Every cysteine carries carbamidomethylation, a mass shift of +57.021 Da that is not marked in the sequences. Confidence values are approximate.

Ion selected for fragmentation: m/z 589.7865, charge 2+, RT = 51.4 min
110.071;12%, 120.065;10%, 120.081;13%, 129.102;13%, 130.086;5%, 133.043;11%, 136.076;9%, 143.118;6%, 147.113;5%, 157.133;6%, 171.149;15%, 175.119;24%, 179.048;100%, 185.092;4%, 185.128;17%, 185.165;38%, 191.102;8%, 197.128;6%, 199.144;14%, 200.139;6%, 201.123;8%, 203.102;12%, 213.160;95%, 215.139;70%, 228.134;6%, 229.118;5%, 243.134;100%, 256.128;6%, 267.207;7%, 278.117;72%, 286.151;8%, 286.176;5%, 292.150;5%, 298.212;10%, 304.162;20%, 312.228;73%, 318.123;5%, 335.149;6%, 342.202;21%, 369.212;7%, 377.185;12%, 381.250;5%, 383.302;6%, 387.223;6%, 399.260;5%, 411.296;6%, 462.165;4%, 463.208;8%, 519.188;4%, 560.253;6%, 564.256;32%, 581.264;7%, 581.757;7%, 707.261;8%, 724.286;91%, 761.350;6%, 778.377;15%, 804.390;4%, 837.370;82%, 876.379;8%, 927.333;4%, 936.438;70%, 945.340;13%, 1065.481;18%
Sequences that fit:
1) LEVLCTQCR (almost certain)
PTMs: only the fixed ones; Formula: C47H83N15O16S2; Mass error: +0.1 ppm; Intensity explained: 54%; Bond coverage: 8 of 8; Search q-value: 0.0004; Protein: 5'-nucleotidase (NT5E, Q05927); Position in protein: 472-480; Measured neutral mass: 1177.558 Da; Order taken from the database: none
Assignments:
- 243.134: b2
- 213.160: internal-VL
- 724.286: y5
- 837.370: y6
- 936.438: y7
- 215.139: a2
- 185.165: internal-VL-CO
- 564.256: y4
- 175.119: y1
- 342.202: b3
- 1065.481: y8
- 133.043: imm C(cam)
- 463.208: y3
- 201.123: internal-EV-CO
- 707.261: y5-NH3
- 335.149: y2
- 318.123: y2-NH3
- 229.118: internal-EV

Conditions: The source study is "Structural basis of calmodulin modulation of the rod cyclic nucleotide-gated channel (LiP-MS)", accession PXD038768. Organism(s): Bos taurus. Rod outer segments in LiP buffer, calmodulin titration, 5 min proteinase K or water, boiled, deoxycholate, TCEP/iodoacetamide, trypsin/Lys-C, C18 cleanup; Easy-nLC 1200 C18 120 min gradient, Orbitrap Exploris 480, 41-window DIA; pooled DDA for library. Proteolysis was carried out with trypsin. Which instrument and fragmentation? Orbitrap Exploris 480 and HCD.